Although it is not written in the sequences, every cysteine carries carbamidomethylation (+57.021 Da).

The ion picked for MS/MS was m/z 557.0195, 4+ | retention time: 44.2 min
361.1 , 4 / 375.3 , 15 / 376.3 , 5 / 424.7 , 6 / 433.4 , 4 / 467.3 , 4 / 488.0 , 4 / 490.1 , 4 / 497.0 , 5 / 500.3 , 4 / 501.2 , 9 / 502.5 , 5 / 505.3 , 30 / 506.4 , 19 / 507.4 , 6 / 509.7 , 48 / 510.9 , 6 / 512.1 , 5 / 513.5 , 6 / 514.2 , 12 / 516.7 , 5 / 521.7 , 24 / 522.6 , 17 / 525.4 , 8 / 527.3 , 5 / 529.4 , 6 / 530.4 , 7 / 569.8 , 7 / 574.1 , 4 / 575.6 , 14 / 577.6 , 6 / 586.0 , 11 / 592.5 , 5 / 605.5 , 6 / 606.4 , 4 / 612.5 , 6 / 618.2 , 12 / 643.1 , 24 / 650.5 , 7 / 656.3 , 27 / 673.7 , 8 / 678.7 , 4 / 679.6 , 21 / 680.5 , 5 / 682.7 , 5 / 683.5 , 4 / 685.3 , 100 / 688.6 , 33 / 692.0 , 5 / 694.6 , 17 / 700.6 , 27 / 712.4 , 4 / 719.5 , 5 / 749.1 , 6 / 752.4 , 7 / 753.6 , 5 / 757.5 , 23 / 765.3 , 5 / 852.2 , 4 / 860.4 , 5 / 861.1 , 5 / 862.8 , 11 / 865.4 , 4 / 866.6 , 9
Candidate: (fo)-GSSNKPLNDNQWHNVMISR (confidence 45%); GSS(fo)NKPLNDNQWHNVMISR (confidence 20%); GS(fo)SNKPLNDNQWHNVMISR (confidence 20%); something unlisted (confidence 15%)
Measured neutral mass: 2224.049 Da
Explained peaks, assuming the first:
mz,ion
375.3,y3
376.3,y3 M+1
505.3,y12+++
521.7,y8++
575.6,y14+++
586.0,y9++
618.2,y15+++
643.1,y10++
656.3,y16+++
685.3,b12++ or y17+++
700.6,y11++
712.4,b7
719.5,y6
757.5,y12++
862.8,y14++

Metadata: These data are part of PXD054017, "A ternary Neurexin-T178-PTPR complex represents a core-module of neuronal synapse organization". The study's record names Mus musculus and Rattus norvegicus. The sample: material: brain membrane fraction; treatment: affinity purification with anti-NRX1-3; method: Orbitrap Elite, CID top10. The sample was digested using trypsin. Fragmentation method: CID. Expect fragment mass errors of up to 0.5 m/z.